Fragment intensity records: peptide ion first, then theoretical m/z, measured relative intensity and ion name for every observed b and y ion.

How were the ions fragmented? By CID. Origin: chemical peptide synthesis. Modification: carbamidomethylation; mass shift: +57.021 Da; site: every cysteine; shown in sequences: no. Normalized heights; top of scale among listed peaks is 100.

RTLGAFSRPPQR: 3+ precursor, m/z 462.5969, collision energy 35
(175.119,18) <y1>
(214.634,2) <b4^2+>
(249.145,11) <y4^2+>
(303.178,2) <y2>
(323.687,2) <b6^2+>
(327.196,2) <y5^2+>
(367.203,2) <b7^2+>
(370.712,2) <y6^2+>
(371.240,4) <b3>
(400.230,10) <y3>
(428.262,11) <b4>
(444.246,24) <y7^2+>
(445.254,100) <b8^2+>
(479.764,7) <y8^2+>
(493.780,2) <b9^2+>
(497.283,75) <y4>
(499.299,33) <b5>
(508.275,7) <y9^2+>
(542.307,4) <b10^2+>
(564.817,13) <y10^2+>
(606.336,73) <b11^2+>
(615.341,58) <y11^2+>
(646.367,16) <b6>
(733.399,8) <b7>

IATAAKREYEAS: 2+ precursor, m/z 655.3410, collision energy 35
(286.176,8) <b3>
(357.213,4) <b4>
(421.248,2) <b8^2+>
(428.250,5) <b5>
(441.719,2) <y7^2+>
(469.193,3) <y4>
(477.238,4) <y8^2+>
(502.780,10) <b9^2+>
(512.757,15) <y9^2+>
(556.345,3) <b6>
(563.280,100) <y10^2+>
(567.301,45) <b10^2+>
(598.235,4) <y5>
(598.799,50) <y11^2+>
(602.820,78) <b11^2+>
(712.446,7) <b7>
(754.337,28) <y6>
(841.489,14) <b8>
(882.432,28) <y7>
(953.469,33) <y8>
(1004.552,12) <b9>
(1024.506,17) <y9>
(1125.553,16) <y10>
(1133.595,4) <b10>
(1196.591,2) <y11>

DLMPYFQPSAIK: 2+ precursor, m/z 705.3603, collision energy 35
(229.118,7) <b2>
(360.159,10) <b3>
(515.319,10) <y5>
(525.785,100) <y9^2+>
(591.305,38) <y10^2+>
(620.275,1) <b5>
(643.377,6) <y6>
(767.343,5) <b6>
(790.446,7) <y7>
(895.402,7) <b7>
(953.509,2) <y8>
(1050.562,94) <y9>
(1150.524,2) <b10>
(1181.602,2) <y10>
(1263.608,3) <b11>

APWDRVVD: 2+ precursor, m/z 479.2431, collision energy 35
(169.097,6) <b2>
(233.113,10) <y2>
(313.656,2) <b5^2+>
(332.182,1) <y3>
(355.176,6) <b3>
(363.190,13) <b6^2+>
(395.198,27) <y6^2+>
(412.724,82) <b7^2+>
(443.725,100) <y7^2+>
(470.203,29) <b4>
(488.283,5) <y4>
(603.310,15) <y5>
(626.305,5) <b5>
(725.373,22) <b6>
(789.389,37) <y6>
(824.441,8) <b7>
(886.442,1) <y7>